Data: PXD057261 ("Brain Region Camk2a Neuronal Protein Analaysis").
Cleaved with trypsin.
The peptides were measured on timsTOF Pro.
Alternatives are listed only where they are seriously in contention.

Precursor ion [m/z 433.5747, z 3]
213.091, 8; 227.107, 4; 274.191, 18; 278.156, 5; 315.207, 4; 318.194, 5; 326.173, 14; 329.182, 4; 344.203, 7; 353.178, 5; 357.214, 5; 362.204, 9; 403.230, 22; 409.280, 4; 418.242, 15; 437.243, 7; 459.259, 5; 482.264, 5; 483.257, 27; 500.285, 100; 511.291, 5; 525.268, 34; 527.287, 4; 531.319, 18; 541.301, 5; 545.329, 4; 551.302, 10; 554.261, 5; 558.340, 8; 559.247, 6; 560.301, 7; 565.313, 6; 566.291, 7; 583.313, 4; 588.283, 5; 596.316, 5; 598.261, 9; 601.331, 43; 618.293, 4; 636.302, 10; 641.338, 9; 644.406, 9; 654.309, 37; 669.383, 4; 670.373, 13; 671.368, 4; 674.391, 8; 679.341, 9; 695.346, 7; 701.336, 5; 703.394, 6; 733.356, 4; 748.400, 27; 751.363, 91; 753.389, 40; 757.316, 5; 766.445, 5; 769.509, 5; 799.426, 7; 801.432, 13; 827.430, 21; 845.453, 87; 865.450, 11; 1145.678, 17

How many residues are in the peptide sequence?
11 residues in total.

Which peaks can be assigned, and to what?
y2 at 274.191 | y3 at 403.230 | y4 at 500.285 | y5 at 601.331 | y6 at 748.400 | y7 at 845.453 | b2 at 213.091 | b3 at 326.173 | b7 at 799.426 | y4-18 at 482.264 | y4-17 at 483.257 | y5-18 at 583.313 | y7-18 at 827.430 | b4-17 at 437.243 | int(DLK) at 357.214

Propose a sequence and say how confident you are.
PDLKPFTPEVR
Confidence: 99%
Could also be: none found

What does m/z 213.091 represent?
m/z: 213.091 | Ion: b2 | Description: the first 2 residues (PD), charge 1+

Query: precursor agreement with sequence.
-0.6 ppm, based on a calculated m/z of 433.5750.